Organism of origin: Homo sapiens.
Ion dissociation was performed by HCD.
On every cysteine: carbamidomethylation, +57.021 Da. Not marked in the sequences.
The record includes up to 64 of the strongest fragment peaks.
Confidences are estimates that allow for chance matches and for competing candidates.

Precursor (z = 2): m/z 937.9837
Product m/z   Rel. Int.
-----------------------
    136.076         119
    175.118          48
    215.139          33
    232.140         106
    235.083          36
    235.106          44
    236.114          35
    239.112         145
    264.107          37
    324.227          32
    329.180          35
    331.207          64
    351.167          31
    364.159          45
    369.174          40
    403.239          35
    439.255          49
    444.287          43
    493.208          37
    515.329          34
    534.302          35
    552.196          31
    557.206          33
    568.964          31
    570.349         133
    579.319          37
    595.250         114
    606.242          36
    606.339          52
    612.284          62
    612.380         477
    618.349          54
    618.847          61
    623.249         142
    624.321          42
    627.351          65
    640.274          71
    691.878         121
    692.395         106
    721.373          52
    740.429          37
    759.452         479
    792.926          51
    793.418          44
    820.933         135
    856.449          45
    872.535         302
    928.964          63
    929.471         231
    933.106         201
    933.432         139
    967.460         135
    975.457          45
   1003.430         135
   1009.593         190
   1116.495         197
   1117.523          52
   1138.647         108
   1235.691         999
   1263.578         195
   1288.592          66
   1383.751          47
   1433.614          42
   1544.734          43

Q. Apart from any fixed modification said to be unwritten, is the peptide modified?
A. No reportable modification.

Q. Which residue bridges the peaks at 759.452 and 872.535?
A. The gap amounts to 113.083; the matching residue is leucine or isoleucine (L/I) at residue mass 113.084.

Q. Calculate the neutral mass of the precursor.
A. 1873.953 Da, from (m/z − 1.00728) × 2.

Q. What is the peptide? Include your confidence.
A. YAGSNFPEHIFPALVGR (confidence 0.99)

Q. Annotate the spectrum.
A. {"y11": 1235.691, "y7": 759.452, "y6": 612.380, "y8": 872.535, "prec-NH3^2": 929.471, "b10": 1116.495, "b11": 1263.578, "y9": 1009.593, "b6-NH3": 623.249, "y15^2": 820.933, "b9": 1003.430, "y12^2": 691.878, "imm(Y)": 136.076, "y10": 1138.647, "y2": 232.140, "b6": 640.274, "y3": 331.207, "prec-H2O^2": 928.964, "y11^2+i": 618.847, "y11^2": 618.349, "y1": 175.118, "internal PEH": 364.159, "y16^2": 856.449, "b2": 235.106, "b14": 1544.734, "y4": 444.287, "b5": 493.208, "y5": 515.329}

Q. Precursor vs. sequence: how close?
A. Since the calculated m/z is 937.9810, the error works out to +2.8 ppm.

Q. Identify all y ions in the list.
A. y1, y2, y3, y4, y5, y6, y7, y8, y9, y10, y11, y12, y15 and y16.

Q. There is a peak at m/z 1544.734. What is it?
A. mz=1544.734; ion=b14; description=the first 14 residues (YAGSNFPEHIFPAL), charge 1+

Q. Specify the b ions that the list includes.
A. b2, b5, b6, b9, b10, b11 and b14.